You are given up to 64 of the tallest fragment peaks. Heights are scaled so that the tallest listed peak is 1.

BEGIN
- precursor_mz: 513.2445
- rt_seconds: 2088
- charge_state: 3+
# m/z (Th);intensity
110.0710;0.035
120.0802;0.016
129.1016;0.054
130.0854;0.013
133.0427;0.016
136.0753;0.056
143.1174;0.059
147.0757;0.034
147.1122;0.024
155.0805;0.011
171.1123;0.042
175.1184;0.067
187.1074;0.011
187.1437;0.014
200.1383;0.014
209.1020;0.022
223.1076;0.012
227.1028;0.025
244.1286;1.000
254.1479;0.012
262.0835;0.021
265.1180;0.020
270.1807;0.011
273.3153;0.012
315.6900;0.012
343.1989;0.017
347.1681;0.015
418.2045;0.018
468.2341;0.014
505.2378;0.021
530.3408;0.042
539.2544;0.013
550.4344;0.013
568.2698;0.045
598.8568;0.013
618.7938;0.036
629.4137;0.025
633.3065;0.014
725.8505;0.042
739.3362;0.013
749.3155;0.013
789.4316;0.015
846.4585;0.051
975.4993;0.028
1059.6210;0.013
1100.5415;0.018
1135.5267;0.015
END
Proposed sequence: VAMTC(cam)EGC(cam)VGAVKR (confidence 90%)
Chemical formula: C61H108N20O20S3
Bonds covered: 9 of 13
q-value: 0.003
From protein: Copper transport protein ATX1 (ATX1, Q94BT9)
Residues: 9-22
Taxon: Arabidopsis thaliana
Neutral mass: 1536.712 Da
Stretches of unproven order: V1-A2, G10-K13
Peaks accounted for: y1 (175.12), y5 (530.34), y6 (629.41), y7 (789.43), y8 (846.46), y9 (975.50), y10 (1135.53), y10²⁺ (568.27), y11²⁺ (618.79), b2 (171.11), a2 (143.12), C(cam) immonium (133.04)

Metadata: Source organism: Arabidopsis thaliana. Sample details: genotype: PRR9:PRR9-GFP transgenic; material: seedlings; treatment: blue light 40 µmol m-2 s-1; time: 5 h blue light from ZT0 (ZT5); medium: MS medium with 3% sucrose; extract: GFP-Trap immunoprecipitation of PRR9-GFP, on-bead trypsin digest. Digestion of the proteins employed trypsin. Fragmentation was carried out by HCD, with Orbitrap Fusion Lumos as the instrument.